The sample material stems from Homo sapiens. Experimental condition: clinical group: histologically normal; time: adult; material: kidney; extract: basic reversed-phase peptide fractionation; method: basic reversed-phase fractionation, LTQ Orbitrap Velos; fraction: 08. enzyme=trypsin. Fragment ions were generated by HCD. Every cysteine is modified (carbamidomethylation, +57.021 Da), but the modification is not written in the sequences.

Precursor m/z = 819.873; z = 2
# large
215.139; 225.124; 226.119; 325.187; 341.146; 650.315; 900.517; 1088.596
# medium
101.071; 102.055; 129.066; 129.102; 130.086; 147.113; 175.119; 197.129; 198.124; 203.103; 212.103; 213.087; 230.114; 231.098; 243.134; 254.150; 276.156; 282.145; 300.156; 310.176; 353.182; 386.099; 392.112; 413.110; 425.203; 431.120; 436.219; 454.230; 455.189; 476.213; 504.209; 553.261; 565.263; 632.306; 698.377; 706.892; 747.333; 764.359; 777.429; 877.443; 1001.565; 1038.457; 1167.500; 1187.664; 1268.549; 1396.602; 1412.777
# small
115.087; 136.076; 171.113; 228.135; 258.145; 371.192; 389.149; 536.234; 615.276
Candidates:
1. ELGATECIN[+0.9840]PQDYK, firm, 99%
Modified residues: deamidation on N9 | Chemical formula: C69H107N17O27S | Explained intensity: 64% | Observed mass: 1637.731 Da
Peaks accounted for:
mz,ion
101.071,imm. Q
102.055,a1
129.066,int. GA
129.102,y1-H2O
130.086,y1-NH3
136.076,imm. Y
147.113,y1
171.113,int. LG
198.124,int. PQ-CO
203.103,int. TE-CO
212.103,int. GAT-H2O
213.087,int. N[+0.9840]P
215.139,a2
225.124,b2-H2O
226.119,int. PQ
230.114,int. GAT
231.098,int. TE
243.134,b2
282.145,b3-H2O
300.156,b3
310.176,y2
341.146,int. N[+0.9840]PQ
353.182,b4-H2O
371.192,b4
389.149,int. CIN[+0.9840]
425.203,y3
454.230,b5-H2O
504.209,int. TECI
536.234,y4-NH3
553.261,y4
632.306,y5-H2O
650.315,y5
747.333,y6-H2O
1038.457,y8
1167.500,y9
1268.549,y10
1396.602,y12